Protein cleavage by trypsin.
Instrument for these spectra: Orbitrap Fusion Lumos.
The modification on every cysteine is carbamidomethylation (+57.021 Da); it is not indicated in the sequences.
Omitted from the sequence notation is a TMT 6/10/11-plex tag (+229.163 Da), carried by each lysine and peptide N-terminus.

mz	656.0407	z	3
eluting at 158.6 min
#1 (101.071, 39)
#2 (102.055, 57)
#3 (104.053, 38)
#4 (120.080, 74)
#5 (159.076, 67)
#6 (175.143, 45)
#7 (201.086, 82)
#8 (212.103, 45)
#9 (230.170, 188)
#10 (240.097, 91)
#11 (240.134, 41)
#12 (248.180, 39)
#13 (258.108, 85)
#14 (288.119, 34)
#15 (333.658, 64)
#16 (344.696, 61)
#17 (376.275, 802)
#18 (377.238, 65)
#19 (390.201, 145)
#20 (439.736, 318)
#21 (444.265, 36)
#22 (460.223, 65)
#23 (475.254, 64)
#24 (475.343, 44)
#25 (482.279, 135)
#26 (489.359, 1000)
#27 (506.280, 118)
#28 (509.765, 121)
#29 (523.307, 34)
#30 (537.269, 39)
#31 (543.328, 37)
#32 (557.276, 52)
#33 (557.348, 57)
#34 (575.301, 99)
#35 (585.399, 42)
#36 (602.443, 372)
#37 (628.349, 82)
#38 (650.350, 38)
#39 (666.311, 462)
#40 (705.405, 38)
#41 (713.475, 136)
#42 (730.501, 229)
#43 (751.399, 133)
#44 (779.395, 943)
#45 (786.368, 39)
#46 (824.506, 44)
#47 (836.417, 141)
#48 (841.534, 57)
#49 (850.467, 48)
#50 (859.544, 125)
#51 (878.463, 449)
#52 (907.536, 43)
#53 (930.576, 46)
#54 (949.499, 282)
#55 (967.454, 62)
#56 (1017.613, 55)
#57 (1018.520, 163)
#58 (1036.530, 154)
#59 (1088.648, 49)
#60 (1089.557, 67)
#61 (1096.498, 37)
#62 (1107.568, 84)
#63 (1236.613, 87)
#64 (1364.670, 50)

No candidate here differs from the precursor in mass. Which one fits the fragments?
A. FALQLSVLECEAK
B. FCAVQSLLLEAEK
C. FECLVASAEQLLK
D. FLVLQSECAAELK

It's C: FECLVASAEQLLK.

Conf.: secure
Ions assigned:
- 101.071: immonium Q
- 102.055: immonium E
- 120.080: immonium F
- 159.076: int. AS
- 201.086: int. AE
- 230.170: intact tag
- 240.097: int. EQ-H2O
- 258.108: int. EQ
- 288.119: int. SAE
- 376.275: y1
- 377.238: b1
- 489.359: y2
- 506.280: b2
- 602.443: y3
- 666.311: b3
- 713.475: y4-NH3
- 730.501: y4
- 751.399: a4
- 779.395: b4
- 841.534: y5-H2O
- 850.467: a5
- 859.544: y5
- 878.463: b5
- 930.576: y6
- 949.499: b6
- 1017.613: y7
- 1018.520: b7-H2O
- 1036.530: b7
- 1088.648: y8
- 1089.557: b8-H2O
- 1107.568: b8
- 1236.613: b9
- 1364.670: b10